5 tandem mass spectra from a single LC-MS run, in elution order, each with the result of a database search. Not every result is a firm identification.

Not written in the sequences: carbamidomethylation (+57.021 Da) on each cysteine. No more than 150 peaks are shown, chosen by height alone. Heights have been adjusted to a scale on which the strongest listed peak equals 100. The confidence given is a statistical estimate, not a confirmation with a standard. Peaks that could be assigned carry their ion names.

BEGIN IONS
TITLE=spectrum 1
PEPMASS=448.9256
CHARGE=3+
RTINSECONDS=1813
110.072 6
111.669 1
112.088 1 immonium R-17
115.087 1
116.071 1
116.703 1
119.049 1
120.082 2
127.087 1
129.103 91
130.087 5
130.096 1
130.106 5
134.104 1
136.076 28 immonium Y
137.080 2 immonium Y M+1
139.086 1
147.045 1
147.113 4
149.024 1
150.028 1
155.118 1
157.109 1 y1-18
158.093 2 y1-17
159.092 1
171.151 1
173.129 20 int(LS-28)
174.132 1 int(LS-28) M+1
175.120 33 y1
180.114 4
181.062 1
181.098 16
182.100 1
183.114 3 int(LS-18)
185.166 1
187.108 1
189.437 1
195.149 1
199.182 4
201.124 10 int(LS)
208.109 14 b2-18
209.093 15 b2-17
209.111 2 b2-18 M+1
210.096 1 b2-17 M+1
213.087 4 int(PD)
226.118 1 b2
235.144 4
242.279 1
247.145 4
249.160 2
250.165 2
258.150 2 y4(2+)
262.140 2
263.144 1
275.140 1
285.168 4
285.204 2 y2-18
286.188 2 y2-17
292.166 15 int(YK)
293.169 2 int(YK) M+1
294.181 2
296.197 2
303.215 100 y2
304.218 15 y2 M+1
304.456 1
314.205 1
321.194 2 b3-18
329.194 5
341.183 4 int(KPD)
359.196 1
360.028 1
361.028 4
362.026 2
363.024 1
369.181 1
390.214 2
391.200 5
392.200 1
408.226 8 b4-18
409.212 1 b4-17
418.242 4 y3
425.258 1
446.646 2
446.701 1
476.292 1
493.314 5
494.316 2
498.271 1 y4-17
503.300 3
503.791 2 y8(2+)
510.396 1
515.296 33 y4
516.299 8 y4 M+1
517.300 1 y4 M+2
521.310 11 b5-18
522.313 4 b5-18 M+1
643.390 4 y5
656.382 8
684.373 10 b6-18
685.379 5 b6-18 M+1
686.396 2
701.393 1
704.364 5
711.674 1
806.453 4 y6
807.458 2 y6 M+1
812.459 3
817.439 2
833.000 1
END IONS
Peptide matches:
* QPLSIYKPDKR | confident
PTMs: none | Explained intensity: 61% | From protein: DNA ligase 4 (LIG4, P49917) | Taxon: Homo sapiens

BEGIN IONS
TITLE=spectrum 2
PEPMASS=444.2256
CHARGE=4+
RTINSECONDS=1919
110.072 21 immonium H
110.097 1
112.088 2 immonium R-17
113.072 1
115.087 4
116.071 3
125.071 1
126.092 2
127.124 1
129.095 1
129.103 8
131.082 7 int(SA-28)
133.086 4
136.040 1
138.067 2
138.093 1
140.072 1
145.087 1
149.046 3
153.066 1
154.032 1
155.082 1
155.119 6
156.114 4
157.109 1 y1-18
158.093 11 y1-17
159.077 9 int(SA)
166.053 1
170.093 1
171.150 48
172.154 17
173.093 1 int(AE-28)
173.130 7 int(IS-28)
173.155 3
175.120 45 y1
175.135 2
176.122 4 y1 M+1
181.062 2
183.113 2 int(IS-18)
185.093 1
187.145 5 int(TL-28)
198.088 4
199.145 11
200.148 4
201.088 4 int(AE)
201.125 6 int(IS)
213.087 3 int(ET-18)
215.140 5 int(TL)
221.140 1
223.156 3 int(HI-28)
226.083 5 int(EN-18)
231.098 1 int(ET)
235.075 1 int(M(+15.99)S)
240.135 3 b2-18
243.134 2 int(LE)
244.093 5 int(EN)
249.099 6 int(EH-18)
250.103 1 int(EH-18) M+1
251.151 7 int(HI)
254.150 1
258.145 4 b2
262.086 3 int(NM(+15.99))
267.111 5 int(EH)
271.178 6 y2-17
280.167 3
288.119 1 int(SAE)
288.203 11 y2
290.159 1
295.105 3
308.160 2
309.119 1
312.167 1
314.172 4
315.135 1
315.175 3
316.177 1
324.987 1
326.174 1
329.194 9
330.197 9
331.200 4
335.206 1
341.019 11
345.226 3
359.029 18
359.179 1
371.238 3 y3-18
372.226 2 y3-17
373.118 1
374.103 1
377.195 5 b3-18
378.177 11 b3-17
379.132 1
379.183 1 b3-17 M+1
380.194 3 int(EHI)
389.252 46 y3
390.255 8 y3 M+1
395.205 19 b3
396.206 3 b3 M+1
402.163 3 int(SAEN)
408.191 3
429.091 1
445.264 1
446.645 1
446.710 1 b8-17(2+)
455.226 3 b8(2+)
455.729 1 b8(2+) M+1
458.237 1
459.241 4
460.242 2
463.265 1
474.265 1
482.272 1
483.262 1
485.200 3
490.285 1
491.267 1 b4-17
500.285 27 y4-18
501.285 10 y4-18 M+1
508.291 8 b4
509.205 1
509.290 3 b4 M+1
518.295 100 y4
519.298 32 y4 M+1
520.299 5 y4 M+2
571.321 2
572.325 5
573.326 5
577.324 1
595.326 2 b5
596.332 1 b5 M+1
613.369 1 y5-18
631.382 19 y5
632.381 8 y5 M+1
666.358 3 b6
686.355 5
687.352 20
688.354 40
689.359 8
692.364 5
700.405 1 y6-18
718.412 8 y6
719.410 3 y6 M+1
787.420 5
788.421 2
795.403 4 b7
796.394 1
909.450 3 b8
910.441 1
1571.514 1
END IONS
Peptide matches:
* KEHISAENM(+15.99)SLETLR | confident
PTMs: oxidation on M9 | Explained intensity: 61% | From protein: DNA repair protein XRCC4 (XRCC4, Q13426) | Taxon: Homo sapiens

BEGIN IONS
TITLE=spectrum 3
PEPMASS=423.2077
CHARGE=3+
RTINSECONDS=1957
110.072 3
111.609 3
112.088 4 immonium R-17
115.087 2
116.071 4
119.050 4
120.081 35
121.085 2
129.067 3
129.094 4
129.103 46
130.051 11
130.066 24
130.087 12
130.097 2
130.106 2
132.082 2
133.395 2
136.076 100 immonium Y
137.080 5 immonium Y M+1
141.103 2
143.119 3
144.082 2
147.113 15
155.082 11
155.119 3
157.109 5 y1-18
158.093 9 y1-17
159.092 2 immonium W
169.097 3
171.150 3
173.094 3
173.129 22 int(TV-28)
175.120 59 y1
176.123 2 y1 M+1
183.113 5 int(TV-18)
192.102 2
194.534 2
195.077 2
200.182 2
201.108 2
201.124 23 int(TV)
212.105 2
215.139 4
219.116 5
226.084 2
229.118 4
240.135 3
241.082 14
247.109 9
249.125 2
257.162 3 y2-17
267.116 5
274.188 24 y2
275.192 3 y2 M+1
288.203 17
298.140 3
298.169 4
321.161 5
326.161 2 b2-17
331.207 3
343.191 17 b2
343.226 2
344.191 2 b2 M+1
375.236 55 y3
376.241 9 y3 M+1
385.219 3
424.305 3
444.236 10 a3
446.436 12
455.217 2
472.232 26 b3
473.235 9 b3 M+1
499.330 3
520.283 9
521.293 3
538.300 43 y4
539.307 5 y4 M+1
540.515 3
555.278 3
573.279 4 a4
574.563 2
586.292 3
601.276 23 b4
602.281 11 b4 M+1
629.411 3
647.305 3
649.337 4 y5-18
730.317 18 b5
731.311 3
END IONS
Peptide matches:
* RWEEEYTVR | confident
PTMs: none | Explained intensity: 59% | From protein: Non-homologous end joining factor IFFO1 (IFFO1, Q0D2I5) | Taxon: Homo sapiens

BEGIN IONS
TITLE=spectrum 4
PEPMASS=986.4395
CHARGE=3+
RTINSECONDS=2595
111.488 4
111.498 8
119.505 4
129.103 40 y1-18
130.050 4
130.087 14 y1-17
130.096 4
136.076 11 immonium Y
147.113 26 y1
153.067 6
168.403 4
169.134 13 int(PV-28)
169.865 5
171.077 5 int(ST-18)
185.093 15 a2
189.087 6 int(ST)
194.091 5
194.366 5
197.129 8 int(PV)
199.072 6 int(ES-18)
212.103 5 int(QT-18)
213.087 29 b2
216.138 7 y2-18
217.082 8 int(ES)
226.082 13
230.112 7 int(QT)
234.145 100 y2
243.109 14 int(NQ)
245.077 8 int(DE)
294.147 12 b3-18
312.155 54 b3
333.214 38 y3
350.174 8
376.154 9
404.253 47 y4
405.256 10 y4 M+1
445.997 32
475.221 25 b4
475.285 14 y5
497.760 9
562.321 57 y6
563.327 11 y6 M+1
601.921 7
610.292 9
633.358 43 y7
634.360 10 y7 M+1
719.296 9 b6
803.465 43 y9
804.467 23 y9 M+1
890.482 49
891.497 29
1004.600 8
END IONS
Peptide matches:
* DPVYDESTDEESENQTDLSGLASAAVSK | probable
PTMs: none | Explained intensity: 77% | From protein: DNA repair protein XRCC4 (XRCC4, Q13426) | Taxon: Homo sapiens

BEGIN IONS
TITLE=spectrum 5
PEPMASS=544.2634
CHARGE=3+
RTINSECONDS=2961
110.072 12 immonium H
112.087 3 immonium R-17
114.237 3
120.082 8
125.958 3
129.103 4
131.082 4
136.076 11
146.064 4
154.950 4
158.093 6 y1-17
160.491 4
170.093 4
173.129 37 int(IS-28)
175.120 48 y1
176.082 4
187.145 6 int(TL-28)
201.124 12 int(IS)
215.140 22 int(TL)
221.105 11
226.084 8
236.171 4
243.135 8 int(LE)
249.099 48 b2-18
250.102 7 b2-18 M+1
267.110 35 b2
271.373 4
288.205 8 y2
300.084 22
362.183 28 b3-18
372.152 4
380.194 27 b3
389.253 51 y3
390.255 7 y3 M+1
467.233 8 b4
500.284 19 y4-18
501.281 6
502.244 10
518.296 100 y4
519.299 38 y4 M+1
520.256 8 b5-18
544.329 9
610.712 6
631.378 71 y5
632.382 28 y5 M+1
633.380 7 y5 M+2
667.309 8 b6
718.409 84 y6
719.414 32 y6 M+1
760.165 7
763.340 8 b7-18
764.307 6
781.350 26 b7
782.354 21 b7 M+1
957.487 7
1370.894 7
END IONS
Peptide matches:
* EHISAENMSLETLR at M+1 | possible
* EHISAEN(+0.98)MSLETLR | unlikely
A deamidated peptide is hard to tell from a heavier isotope of the unmodified one.
From protein: DNA repair protein XRCC4 (XRCC4, Q13426) | Taxon: Homo sapiens

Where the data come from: Organism of origin: Homo sapiens. Protein digestion was performed with trypsin. Fragmentation was carried out by HCD.